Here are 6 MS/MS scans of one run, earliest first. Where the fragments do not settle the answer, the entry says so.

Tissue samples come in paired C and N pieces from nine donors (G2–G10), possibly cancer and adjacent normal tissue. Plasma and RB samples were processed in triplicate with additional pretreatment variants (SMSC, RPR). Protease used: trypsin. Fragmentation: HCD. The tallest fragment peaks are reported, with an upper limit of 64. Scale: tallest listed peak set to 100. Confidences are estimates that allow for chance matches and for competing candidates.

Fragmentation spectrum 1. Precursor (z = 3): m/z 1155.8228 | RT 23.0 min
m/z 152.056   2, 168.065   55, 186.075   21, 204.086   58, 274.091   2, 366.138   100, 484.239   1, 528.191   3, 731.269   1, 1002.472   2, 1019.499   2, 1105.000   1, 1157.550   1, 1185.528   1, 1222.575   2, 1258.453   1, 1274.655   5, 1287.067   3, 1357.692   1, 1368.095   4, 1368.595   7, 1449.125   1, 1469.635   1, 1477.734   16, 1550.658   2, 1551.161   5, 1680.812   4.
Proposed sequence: unidentified

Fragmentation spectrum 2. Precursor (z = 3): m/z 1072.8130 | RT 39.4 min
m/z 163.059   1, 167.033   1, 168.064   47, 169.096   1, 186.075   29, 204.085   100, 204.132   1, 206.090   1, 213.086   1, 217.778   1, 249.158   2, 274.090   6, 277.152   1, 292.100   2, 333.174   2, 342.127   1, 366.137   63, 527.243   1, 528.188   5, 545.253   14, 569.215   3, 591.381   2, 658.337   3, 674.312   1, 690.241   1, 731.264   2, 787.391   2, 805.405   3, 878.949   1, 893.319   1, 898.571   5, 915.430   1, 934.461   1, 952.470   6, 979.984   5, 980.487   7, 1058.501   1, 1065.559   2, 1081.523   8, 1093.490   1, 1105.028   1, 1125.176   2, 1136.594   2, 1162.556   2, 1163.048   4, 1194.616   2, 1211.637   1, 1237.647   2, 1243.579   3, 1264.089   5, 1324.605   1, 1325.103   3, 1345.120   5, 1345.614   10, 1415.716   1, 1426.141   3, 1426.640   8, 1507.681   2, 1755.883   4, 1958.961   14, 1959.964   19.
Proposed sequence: YLGNATAIFFLPDEGK plus an N-glycan near 1461 Da; its composition is open
Probability: 0.90
Could also be: none found
Peak labels:
204.085  HexNAc oxonium
366.137  HexHexNAc oxonium
168.064  HexNAc-2H2O oxonium
186.075  HexNAc-H2O oxonium
1959.964  Y1 13C
1958.961  Y1
545.253  y5
1081.523  b10-NH3
980.487  Y1^2 13C
952.470  y8
528.188  Hex2HexNAc oxonium
979.984  Y1^2
1755.883  Y0
1163.048  Y3^2 13C
658.337  y6
1325.103  Y5^2 13C
805.405  y7
1243.579  Y4^2
1162.556  Y3^2
249.158  a2
333.174  y3
1065.559  y9
1136.594  y10
787.391  b8-NH3
1237.647  y11
1194.616  b11-NH3
204.132  y2
1324.605  Y5^2
342.127  int. PDE
527.243  y5-H2O
277.152  b2
674.312  b7-NH3
213.086  int. PD
934.461  b9-NH3
1211.637  b11

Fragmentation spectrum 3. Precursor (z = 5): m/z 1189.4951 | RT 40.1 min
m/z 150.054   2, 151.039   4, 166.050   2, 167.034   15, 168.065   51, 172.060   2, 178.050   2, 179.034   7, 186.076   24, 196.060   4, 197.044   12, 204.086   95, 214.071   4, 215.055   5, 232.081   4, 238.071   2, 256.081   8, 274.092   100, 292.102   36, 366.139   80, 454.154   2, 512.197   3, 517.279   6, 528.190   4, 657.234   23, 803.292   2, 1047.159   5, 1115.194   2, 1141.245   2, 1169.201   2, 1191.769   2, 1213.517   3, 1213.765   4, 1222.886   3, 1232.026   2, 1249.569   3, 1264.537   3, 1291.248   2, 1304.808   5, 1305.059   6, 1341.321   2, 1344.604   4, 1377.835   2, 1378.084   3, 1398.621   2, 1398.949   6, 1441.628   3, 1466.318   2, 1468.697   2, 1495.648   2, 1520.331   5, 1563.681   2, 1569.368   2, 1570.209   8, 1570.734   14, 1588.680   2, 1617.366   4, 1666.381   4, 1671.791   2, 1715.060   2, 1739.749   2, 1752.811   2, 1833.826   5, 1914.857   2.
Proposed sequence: not identified

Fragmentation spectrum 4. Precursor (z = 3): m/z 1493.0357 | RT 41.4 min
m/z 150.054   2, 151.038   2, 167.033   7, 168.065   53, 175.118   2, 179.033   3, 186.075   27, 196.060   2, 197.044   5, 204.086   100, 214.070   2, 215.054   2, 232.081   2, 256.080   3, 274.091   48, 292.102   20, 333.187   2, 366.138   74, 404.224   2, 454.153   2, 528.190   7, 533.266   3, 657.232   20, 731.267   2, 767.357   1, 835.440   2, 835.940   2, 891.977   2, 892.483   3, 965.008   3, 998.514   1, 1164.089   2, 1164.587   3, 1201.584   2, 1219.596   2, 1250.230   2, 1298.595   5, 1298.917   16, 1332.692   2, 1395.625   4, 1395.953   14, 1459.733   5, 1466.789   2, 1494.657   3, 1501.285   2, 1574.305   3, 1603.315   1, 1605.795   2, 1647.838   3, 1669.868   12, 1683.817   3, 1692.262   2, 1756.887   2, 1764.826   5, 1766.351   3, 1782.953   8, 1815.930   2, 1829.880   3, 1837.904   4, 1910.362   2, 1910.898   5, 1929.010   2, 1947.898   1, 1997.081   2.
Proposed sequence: EANLTSSVTILPLPLQNATVEAGTR plus an N-glycan near 1882 Da; its composition is open
Probability: 0.90
Could also be: none found
Peak labels:
204.086  HexNAc oxonium
366.138  HexHexNAc oxonium
168.065  HexNAc-2H2O oxonium
274.091  NeuAc-H2O oxonium
186.075  HexNAc-H2O oxonium
657.232  HexHexNAcNeuAc oxonium
292.102  NeuAc oxonium
528.190  Hex2HexNAc oxonium
533.266  y5
1574.305  Y2+Fuc^2
1501.285  Y2^2
404.224  y4
175.118  y1
1466.789  y14
333.187  y3
998.514  b10-H2O

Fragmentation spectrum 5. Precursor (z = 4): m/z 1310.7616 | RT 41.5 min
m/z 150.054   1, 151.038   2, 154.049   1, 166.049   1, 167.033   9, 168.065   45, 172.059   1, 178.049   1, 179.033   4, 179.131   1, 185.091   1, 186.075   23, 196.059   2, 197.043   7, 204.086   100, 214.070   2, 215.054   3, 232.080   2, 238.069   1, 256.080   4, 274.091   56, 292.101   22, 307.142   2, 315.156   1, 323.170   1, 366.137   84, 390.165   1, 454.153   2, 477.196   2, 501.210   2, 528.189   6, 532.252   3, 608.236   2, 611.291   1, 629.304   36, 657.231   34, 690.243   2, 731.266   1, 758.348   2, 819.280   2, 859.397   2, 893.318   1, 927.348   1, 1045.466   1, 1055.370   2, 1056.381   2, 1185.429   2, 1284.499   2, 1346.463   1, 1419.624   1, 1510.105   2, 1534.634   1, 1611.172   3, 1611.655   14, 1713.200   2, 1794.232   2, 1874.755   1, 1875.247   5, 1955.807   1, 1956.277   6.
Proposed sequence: SPYEMFGDEEVMC[Carbamidomethyl]LNGNWTEPPQC[Carbamidomethyl]K with an N-glycan of about 2222 Da, composition not settled
Probability: 0.90
Could also be: none found
Peak labels:
204.086  HexNAc oxonium
366.137  HexHexNAc oxonium
274.091  NeuAc-H2O oxonium
168.065  HexNAc-2H2O oxonium
629.304  y5
657.231  HexHexNAcNeuAc oxonium
186.075  HexNAc-H2O oxonium
292.101  NeuAc oxonium
528.189  Hex2HexNAc oxonium
1875.247  Y4^2 13C
1611.172  Y1^2
532.252  y4
477.196  b4
307.142  y2
1056.381  b9
1284.499  b11
859.397  y7
758.348  y6
1185.429  b10
608.236  b5
1874.755  Y4^2
927.348  b8
390.165  int. PYE
323.170  int. PPQ
1045.466  y8
315.156  y5^2
185.091  b2

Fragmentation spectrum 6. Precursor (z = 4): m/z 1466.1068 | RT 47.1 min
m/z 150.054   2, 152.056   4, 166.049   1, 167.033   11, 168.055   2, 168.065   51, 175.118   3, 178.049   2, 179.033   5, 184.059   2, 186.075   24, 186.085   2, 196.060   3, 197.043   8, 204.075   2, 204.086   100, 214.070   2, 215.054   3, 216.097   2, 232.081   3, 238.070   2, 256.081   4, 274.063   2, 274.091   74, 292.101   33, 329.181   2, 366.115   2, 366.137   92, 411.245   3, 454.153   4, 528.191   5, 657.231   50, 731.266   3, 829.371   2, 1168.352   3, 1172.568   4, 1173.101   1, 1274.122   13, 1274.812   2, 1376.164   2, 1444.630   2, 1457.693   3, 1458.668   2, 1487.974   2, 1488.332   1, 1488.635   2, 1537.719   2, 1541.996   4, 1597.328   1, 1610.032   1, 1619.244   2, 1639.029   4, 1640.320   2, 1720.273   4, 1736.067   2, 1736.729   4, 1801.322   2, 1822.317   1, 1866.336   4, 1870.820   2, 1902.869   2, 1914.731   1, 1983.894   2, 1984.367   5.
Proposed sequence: SQILEGLGFN[Glycan:HexNAc6Hex7NeuAc4]LTELSESDVHR
Probability: 0.90
Could also be: none found
Modified residues: an N-glycan of composition HexNAc6Hex7NeuAc4 on N10 | Chemical formula: C235H378N38O133 | Share of listed intensity explained: 77% | Backbone bonds with an ion: 5 of 20
Peak labels:
204.086  HexNAc oxonium
366.137  HexHexNAc oxonium
274.091  NeuAc-H2O oxonium
168.065  HexNAc-2H2O oxonium
657.231  HexHexNAcNeuAc oxonium
292.101  NeuAc oxonium
186.075  HexNAc-H2O oxonium
1274.122  Y1^2
528.191  Hex2HexNAc oxonium
411.245  y3
175.118  y1
1537.719  Y4^2
216.097  b2
329.181  b3
829.371  y7